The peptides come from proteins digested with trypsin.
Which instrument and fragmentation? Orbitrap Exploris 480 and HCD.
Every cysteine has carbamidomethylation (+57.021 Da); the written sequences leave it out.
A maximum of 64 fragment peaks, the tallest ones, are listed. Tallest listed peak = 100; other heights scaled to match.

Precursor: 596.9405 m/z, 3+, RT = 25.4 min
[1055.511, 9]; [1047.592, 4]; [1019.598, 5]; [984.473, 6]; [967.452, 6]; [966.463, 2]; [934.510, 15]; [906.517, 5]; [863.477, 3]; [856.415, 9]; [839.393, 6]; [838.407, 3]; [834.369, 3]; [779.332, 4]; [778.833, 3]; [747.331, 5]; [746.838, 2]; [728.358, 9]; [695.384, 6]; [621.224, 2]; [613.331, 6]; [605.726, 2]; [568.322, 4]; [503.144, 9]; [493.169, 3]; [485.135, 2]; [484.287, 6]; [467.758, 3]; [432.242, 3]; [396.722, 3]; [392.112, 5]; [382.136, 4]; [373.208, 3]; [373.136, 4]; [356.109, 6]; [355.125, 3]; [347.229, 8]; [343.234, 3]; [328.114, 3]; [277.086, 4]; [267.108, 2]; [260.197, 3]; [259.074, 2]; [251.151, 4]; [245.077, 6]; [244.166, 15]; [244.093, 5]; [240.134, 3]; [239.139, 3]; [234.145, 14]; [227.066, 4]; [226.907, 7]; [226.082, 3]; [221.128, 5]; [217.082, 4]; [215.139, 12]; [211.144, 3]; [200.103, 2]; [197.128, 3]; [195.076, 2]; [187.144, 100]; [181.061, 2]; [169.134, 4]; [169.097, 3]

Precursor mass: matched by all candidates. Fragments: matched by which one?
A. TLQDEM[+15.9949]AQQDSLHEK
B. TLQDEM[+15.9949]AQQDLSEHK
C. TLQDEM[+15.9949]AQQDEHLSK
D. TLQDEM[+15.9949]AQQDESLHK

C, peptide TLQDEM[+15.9949]AQQDEHLSK. Totals of matched b and y ions: 6 for A, 6 for B, 9 for C and 7 for D.

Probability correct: 0.99
Annotation:
mz,ion
234.145,y2
347.229,y3
484.287,y4
613.331,y5
728.358,y6
856.415,y7
984.473,y8
1055.511,y9
215.139,b2
838.407,y7-H2O
839.393,y7-NH3
966.463,y8-H2O
967.452,y8-NH3
778.833,y13-H2O++
779.332,y13-NH3++
197.128,b2-H2O
187.144,a2
200.103,internal AQ
217.082,internal DE-CO
227.066,internal DE-H2O
244.093,internal QD
245.077,internal DE
251.151,internal HL
259.074,internal EM[+15.9949]-H2O
267.108,internal EH
277.086,internal EM[+15.9949]
355.125,internal QDE-H2O
373.136,internal QDE
382.136,internal DEH
392.112,internal DEM[+15.9949]